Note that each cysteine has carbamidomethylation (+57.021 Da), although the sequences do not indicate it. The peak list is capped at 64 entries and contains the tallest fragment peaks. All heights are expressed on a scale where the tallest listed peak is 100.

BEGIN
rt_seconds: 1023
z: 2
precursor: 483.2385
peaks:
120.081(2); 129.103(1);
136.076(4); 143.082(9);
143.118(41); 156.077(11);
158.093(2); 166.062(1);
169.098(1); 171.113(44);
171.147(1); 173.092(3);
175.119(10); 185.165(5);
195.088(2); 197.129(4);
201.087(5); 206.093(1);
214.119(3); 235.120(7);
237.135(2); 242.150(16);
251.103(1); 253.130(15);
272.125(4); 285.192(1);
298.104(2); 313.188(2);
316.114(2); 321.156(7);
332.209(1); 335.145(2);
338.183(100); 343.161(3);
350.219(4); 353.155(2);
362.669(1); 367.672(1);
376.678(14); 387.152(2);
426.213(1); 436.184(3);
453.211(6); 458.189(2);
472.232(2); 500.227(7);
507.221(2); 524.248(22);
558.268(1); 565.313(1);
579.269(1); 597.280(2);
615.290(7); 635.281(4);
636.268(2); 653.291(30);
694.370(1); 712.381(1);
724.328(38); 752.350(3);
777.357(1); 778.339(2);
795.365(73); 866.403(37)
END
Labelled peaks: y1 +R 175.119, y2 +Y 338.183, y3 +D 453.211, y4 +A 524.248, y5 +E 653.291, y6 +A 724.328, y6 2+ 362.669, y7 +A 795.365, y8 +A 866.403, b2 +VA 171.113, b3 +A 242.150, b4 +A 313.188, y1-NH3 158.093, y2-NH3 321.156, y3-NH3 436.184, y4-NH3 507.221, y5-H2O 635.281, y5-NH3 636.268, y7-H2O 777.357, y7-NH3 778.339, a2 143.118, a4 285.192, int AA 143.082, int AE-CO 173.092, int AE 201.087, int AAA 214.119, int AAE 272.125, int EAD-H2O 298.104, int EAD 316.114, int AAAE 343.161, int AEAD 387.152, immonium Y 136.076
Sequence: VAAAEADYR
Reliability: 99%
Modifications: none | Formula: C41H64N12O15 | Theoretical neutral mass: 964.4614 Da | Precursor mass error: +1.1 ppm

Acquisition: Sample organism: Moorella thermoacetica ATCC 39073. The protein sample was treated with trypsin for digestion. For these measurements the instrument was Orbitrap Fusion Lumos and fragmentation was done by HCD.